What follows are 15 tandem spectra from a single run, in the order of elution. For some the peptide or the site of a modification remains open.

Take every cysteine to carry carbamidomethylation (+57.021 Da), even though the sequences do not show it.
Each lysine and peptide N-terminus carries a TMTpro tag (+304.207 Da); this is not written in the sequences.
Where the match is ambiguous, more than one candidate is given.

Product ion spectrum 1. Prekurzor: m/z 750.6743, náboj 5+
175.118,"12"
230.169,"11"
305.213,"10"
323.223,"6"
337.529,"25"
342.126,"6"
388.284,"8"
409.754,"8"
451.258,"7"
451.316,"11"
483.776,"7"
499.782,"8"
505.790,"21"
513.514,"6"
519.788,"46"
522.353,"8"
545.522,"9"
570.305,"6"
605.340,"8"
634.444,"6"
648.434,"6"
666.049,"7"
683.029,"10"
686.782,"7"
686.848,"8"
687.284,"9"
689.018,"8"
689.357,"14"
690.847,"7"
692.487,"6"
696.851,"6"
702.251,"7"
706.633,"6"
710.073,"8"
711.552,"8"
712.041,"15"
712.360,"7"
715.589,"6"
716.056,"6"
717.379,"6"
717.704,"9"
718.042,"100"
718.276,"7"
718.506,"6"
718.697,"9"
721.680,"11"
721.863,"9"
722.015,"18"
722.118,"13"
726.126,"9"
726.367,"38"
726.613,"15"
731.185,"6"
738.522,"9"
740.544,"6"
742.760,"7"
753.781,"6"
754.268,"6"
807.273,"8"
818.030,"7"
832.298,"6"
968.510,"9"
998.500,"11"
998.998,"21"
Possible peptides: not identified

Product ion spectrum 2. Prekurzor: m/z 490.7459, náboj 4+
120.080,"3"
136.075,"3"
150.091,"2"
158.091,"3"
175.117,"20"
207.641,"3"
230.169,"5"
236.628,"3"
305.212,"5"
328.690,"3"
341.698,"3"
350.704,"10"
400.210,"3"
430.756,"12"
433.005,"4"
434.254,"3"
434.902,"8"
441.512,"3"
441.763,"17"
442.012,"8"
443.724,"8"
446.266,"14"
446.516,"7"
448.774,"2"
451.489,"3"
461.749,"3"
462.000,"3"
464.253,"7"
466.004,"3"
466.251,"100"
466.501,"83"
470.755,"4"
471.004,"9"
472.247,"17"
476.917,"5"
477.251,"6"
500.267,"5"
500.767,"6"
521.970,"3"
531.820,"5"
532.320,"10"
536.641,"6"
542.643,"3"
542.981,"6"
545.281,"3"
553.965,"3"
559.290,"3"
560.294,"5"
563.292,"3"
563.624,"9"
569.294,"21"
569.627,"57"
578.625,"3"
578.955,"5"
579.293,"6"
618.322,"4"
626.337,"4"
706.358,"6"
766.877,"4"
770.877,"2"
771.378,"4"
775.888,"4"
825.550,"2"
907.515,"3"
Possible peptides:
* EGS[Phospho]FRLSGGGRPAER 85%
Chemical formula: C73[13C]7H132N25[15N]2O28P
Monoisotopic mass: 1958.9648 Da
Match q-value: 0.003
Assigned peaks: y1 175.117, y4 472.247, y4(2+) 236.628, y8(2+) 400.210, y9(2+) 443.724, y10(2+) 500.267, y12(3+) 434.902, b1 434.254, y1-17 158.091, b3-98 560.294, precursor-98(4+) 466.251, Imm-F 120.080, whole tag 305.212, precursor-98(4+)+i 466.501, y10(2+)+i 500.767

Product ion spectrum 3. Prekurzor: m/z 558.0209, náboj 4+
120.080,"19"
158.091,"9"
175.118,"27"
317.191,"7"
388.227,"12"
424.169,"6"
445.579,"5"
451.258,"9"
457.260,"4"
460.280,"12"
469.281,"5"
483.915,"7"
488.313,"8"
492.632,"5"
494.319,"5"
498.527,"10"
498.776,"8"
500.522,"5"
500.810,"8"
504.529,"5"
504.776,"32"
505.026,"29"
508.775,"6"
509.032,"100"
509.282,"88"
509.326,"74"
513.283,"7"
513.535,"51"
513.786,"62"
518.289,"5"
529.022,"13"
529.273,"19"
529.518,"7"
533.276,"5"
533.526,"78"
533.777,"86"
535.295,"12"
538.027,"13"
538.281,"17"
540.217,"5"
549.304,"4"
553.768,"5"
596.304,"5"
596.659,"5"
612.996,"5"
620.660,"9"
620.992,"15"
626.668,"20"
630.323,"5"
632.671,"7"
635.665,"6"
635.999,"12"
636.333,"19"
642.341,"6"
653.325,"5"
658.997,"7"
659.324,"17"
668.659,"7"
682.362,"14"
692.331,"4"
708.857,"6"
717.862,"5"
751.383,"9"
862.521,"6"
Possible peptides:
* RRPQSRS[Phospho]QS[Phospho]FFAAAR 45%
* RRPQS[Phospho]RSQS[Phospho]FFAAAR 35%
* RRPQS[Phospho]RS[Phospho]QSFFAAAR 5%
Positional isomers that this scan does not fully resolve.
Assigned peaks (top candidate): y1 175.118, y3 317.191, y4 388.227, y5 535.295, y6 682.362, y1-17 158.091, y7-98 751.383, precursor-98(4+) 533.526, precursor-17(4+) 553.768, Imm-F 120.080, precursor-98(4+)+i 533.777

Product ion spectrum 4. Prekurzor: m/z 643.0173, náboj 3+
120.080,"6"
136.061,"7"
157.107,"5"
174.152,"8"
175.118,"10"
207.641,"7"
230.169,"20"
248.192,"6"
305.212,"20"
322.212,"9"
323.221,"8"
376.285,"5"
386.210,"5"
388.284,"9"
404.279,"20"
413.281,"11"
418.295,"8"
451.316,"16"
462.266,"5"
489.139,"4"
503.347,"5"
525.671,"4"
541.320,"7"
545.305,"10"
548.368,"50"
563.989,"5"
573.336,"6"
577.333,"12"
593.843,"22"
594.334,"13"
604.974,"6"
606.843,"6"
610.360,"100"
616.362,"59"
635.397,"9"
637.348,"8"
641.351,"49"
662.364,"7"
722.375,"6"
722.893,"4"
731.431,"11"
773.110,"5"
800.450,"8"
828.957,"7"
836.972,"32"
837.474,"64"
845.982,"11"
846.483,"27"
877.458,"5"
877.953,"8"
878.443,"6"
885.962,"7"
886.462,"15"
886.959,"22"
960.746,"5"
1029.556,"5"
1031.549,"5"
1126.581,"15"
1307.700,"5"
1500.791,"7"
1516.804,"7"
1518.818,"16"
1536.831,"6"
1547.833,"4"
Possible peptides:
* VVNGGPPRMS[Phospho]PK 85%
Chemical formula: C69[13C]14H142N19[15N]4O24PS
Monoisotopic mass: 1926.0407 Da
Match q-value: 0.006
Assigned peaks: y1 451.316, y2 548.368, b1 404.279, b2 503.347, b5 731.431, b8(2+) 541.320, b9(2+) 606.843, b10-98(2+) 641.351, a1 376.285, precursor-98(3+) 610.360, whole tag 305.212

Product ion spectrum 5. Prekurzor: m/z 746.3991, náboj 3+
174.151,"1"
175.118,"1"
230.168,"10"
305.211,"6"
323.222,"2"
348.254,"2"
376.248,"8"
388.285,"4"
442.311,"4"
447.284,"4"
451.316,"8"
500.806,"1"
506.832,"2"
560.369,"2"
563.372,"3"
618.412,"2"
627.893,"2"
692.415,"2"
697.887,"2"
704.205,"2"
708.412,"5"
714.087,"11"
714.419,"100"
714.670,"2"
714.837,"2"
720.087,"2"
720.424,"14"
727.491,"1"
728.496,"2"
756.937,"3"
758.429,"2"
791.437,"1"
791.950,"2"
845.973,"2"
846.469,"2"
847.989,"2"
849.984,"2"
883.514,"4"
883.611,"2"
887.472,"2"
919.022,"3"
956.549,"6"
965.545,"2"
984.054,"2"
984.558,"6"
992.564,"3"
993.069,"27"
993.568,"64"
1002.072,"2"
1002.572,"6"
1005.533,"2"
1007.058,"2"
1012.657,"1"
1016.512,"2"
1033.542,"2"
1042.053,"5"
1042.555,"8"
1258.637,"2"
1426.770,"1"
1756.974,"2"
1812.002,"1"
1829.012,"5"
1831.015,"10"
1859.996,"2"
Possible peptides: no confident match

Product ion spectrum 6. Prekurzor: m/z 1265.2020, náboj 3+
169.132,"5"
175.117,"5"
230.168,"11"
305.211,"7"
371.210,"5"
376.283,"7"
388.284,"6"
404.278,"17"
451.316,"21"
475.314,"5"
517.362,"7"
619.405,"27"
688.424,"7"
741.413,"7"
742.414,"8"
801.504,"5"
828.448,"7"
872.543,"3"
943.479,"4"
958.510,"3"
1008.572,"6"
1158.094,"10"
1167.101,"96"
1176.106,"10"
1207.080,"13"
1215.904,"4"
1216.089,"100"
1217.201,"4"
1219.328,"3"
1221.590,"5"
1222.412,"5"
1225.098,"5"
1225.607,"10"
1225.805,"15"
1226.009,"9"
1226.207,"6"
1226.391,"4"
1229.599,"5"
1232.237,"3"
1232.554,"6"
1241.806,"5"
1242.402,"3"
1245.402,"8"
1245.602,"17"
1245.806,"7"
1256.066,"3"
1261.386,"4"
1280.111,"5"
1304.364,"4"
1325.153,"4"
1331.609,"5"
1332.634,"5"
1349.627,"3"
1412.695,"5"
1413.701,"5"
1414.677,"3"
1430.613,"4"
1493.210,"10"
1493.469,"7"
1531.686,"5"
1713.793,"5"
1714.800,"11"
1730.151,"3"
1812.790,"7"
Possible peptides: none found

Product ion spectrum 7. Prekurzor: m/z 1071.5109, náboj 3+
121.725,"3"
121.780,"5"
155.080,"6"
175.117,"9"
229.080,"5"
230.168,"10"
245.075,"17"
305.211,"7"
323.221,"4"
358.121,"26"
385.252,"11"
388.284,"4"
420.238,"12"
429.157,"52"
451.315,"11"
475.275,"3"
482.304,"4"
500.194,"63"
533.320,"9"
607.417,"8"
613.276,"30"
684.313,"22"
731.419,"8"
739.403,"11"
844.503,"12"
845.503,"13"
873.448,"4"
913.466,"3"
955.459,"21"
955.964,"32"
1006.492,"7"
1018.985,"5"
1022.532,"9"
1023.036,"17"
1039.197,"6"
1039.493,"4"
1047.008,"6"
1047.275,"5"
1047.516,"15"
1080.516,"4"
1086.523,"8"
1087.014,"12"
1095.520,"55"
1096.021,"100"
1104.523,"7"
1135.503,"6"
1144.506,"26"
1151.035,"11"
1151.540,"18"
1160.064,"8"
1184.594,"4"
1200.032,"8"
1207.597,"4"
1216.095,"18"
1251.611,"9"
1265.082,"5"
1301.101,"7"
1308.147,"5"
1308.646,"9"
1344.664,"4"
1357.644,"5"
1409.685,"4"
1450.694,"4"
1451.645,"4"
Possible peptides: unassigned

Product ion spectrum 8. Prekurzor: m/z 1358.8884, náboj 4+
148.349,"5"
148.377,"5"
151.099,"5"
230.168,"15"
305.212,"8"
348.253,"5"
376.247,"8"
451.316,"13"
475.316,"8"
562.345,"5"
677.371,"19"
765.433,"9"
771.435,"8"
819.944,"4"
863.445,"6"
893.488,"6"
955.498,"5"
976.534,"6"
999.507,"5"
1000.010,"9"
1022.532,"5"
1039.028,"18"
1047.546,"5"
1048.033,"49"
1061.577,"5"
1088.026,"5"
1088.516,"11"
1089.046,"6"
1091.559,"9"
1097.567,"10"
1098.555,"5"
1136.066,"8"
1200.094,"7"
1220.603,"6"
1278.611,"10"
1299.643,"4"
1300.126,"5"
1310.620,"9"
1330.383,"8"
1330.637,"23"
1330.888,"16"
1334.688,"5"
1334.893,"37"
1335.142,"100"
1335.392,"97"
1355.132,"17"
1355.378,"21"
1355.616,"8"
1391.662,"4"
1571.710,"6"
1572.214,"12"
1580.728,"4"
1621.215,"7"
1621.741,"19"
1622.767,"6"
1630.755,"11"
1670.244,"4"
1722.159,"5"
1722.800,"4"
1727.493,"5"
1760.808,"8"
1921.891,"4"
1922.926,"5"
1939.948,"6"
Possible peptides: no reliable match

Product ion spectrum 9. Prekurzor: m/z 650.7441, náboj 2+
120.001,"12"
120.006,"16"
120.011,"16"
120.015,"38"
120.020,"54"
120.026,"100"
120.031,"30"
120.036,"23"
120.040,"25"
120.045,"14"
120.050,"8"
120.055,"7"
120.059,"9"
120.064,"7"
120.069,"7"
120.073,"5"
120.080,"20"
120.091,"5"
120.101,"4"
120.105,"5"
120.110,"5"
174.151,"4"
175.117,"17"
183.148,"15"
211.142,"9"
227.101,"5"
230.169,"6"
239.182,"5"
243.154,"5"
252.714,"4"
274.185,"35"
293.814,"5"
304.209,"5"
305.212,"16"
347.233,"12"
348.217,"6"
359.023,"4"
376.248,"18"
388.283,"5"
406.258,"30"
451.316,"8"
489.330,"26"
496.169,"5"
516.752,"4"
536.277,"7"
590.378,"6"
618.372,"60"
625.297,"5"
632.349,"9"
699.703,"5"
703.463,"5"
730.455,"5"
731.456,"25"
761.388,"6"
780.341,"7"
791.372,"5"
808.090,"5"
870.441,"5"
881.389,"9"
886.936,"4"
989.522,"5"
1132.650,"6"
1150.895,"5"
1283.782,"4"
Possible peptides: unknown

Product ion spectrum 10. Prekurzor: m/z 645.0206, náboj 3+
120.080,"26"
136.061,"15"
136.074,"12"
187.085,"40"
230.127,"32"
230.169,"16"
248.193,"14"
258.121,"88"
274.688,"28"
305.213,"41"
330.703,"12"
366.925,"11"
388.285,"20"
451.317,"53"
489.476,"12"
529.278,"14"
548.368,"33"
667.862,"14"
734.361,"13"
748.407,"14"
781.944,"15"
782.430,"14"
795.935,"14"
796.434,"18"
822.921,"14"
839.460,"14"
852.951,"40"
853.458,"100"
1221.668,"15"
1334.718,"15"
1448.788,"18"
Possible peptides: no peptide assigned

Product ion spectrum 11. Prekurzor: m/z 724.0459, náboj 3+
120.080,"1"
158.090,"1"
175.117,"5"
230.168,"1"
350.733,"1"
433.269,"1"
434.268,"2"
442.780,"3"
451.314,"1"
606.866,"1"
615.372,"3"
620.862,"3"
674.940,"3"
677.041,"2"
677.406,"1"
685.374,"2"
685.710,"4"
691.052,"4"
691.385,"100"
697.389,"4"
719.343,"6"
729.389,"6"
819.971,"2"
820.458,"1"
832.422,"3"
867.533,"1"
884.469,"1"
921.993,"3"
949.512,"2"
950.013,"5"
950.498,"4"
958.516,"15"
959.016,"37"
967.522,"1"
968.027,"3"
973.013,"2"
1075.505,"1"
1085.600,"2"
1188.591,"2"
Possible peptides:
* QLS[Phospho]LRINELPSTMQR 98%
Chemical formula: C83[13C]7H158N25[15N]2O30PS
Monoisotopic mass: 2169.1302 Da
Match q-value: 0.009
Assigned peaks: y1 175.117, y6 719.343, y7 832.422, y9 1075.505, y10 1188.591, y12(2+) 729.389, b1 433.269, y1-17 158.090, b3-98 615.372, b5-98(2+) 442.780, b8-98(2+) 620.862, b9-98(2+) 677.406, b12-98(2+) 819.971, b14-98(2+) 949.512, precursor-98(3+) 691.385

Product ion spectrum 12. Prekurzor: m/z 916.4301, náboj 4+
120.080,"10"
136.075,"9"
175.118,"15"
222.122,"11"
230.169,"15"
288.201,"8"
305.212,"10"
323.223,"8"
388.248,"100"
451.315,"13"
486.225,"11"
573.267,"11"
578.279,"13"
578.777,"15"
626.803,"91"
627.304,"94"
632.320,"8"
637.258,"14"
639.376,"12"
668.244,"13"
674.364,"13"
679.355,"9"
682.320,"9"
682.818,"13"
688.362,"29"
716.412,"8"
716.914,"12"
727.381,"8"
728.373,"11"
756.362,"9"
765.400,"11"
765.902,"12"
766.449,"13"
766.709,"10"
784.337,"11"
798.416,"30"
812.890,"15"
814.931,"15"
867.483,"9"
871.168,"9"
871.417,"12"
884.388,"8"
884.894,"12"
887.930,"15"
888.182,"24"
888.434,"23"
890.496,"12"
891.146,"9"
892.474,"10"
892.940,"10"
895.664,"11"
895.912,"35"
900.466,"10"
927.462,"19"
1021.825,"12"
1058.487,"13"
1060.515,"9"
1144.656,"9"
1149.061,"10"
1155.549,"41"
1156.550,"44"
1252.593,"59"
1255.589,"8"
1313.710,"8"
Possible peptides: no peptide assigned

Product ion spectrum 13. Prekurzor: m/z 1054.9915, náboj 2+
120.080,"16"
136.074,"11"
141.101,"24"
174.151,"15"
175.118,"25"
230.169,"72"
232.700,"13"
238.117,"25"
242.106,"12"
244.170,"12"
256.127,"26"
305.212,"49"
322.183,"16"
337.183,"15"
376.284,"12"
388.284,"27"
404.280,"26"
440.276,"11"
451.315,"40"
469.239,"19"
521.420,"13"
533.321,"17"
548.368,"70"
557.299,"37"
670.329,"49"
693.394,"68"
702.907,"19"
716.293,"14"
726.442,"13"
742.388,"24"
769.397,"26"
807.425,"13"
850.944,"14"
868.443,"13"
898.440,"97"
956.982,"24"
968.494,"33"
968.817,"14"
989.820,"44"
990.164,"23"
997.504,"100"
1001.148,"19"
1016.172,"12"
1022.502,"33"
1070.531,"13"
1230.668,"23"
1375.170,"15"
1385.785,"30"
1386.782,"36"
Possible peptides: none found

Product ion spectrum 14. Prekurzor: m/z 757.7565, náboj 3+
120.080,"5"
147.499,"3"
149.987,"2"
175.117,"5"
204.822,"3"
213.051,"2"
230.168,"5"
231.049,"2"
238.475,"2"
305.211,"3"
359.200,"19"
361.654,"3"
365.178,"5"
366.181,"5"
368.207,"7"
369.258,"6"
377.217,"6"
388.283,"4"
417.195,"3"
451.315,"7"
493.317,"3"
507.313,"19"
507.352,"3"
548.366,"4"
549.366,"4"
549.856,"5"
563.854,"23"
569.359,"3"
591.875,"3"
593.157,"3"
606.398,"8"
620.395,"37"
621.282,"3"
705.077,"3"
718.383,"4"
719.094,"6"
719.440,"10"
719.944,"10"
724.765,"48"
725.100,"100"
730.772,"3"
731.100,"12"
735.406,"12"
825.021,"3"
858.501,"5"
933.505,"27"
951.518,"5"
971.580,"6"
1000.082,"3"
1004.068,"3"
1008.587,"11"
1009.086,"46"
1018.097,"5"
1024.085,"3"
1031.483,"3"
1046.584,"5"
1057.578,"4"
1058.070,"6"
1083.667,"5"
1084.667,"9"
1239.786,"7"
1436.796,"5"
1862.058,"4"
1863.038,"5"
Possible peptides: none found

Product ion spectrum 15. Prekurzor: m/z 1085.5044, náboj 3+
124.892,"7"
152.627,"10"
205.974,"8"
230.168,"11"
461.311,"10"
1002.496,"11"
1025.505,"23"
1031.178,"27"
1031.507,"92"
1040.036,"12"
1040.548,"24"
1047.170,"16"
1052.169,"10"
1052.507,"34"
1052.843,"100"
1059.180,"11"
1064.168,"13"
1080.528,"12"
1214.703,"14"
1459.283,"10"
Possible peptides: none found

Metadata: Organisms in this study: Homo sapiens and Bos taurus. The study develops a post-labelling treatment to reverse over-labelling of serine, threonine and tyrosine residues by NHS-ester isobaric (TMT) reagents, aiming to improve identification and quantitation. A BSA/casein digest was treated with methanol, ammonium hydroxide, hydroxylamine or methylamine, and TMTpro-labelled Expi293 human cell peptides were quenched with Tris, hydroxylamine or methylamine, then pooled and phospho-enriched to test compatibility with phosphopeptides. Recorded for this sample: strain: Expi293; material: cell line tryptic peptides; treatment: pooled quench conditions; extract: phosphopeptide enriched (Zr IMAC); pooled channels: Tris, hydroxylamine, methylamine quench. Proteolytic enzyme: trypsin. The instrument was Orbitrap Ascend, and the fragmentation method was HCD.